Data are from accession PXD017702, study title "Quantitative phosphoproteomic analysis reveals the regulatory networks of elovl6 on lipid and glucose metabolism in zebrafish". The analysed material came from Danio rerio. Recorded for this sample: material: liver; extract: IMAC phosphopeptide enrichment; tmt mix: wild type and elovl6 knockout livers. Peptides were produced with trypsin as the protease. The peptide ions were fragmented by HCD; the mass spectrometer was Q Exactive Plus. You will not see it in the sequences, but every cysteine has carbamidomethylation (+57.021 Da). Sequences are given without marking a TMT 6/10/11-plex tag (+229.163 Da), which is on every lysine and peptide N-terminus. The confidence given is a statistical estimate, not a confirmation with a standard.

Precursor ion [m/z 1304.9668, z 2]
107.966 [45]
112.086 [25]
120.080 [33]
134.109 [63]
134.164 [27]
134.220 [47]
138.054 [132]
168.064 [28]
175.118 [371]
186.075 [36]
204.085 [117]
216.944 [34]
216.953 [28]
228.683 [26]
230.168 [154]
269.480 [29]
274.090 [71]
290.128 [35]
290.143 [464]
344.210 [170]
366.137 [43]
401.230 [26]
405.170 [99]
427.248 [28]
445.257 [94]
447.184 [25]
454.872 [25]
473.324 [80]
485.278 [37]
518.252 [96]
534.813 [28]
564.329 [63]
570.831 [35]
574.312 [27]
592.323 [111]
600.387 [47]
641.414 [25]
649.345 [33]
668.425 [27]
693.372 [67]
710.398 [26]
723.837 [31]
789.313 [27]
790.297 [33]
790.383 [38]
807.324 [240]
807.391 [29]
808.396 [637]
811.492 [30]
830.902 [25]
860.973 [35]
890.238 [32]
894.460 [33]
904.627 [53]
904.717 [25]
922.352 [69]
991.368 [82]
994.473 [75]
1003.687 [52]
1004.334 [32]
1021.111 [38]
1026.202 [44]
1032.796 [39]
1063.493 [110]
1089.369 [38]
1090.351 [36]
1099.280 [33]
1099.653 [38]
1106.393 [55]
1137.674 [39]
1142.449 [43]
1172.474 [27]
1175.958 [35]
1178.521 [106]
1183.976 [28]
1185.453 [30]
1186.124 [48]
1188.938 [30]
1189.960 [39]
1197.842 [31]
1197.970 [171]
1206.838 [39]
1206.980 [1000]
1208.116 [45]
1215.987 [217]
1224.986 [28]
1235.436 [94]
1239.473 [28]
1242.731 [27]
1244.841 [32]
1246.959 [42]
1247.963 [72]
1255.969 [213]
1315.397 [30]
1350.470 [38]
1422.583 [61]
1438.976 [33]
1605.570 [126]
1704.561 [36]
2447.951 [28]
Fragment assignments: {"175.118": "y1", "290.143": "y2", "405.170": "y3", "518.252": "y4", "807.324": "y6", "922.352": "y7", "344.210": "b1", "445.257": "b2", "592.323": "b3", "693.372": "b4", "808.396": "b5", "994.473": "b6", "789.313": "y6-H2O", "790.297": "y6-NH3", "991.368": "y8-H3PO4", "1106.393": "y9-H3PO4", "1235.436": "y10-H3PO4", "1315.397": "y10-H2O", "1350.470": "y11-H3PO4", "427.248": "b2-H2O", "574.312": "b3-H2O", "790.383": "b5-H2O", "1063.493": "b7-H3PO4", "1178.521": "b8-H3PO4", "1422.583": "b10-H3PO4", "564.329": "a3", "1255.969": "precursor-H3PO4 2+", "112.086": "Imm-R-NH3", "120.080": "Imm-F", "230.168": "whole tag"}
Best match: NTFTDWS(ph)DEDS(ph)DCEIDDR (confidence 99%)
Mods: phosphorylation on S7 and phosphorylation on S11
Chemical formula: C97[13C]4H148N25[15N]O49P2S
Mass error: +0.1 ppm
Protein: La-related protein 1 isoform X1 (larp1, A0A8M9P457)
Location: 519-536
Species: Danio rerio